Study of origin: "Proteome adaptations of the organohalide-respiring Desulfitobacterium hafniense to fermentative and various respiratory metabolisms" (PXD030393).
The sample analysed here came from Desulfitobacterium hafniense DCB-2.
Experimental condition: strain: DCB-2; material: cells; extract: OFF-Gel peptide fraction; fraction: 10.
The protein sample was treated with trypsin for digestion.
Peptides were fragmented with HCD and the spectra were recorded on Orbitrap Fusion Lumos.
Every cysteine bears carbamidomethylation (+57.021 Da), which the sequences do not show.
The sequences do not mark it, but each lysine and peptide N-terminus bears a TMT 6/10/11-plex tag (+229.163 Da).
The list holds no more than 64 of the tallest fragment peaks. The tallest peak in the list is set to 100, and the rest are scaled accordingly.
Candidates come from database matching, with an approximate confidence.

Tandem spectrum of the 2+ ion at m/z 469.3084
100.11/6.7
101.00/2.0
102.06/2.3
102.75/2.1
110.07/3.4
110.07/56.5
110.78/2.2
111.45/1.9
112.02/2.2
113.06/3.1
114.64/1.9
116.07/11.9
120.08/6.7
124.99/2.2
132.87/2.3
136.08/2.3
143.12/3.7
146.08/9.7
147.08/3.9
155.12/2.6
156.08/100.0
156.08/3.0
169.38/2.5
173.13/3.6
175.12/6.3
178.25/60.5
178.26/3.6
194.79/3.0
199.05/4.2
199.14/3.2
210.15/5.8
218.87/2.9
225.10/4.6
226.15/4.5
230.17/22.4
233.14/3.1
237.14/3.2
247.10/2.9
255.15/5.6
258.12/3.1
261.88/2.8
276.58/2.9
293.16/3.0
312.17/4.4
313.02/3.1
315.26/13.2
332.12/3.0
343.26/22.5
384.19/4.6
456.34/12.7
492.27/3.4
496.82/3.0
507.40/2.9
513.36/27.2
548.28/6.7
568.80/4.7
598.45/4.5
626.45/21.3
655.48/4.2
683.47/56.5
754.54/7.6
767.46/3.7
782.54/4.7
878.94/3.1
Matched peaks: y1 +H = 156.08; y2 +V = 255.15; y3 +G = 312.17; b1 +I = 343.26; b2 +L = 456.34; b3 +G = 513.36; b4 +L = 626.45; b5 +G = 683.47; b6 +V = 782.54; y2-18 = 237.14; a1 = 315.26; a4 = 598.45; a5 = 655.48; a6 = 754.54; H immonium = 110.07; tag ion = 230.17
Proposed peptides:
1. ILGLGVH (confident)
Mods: only the fixed ones
Precursor error: +6.7 ppm
Matched intensity: 61%
Backbone bonds with an ion: 6 of 6
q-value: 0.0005
Observed mass: 936.602 Da
Peptide ends: one end was not made by the enzyme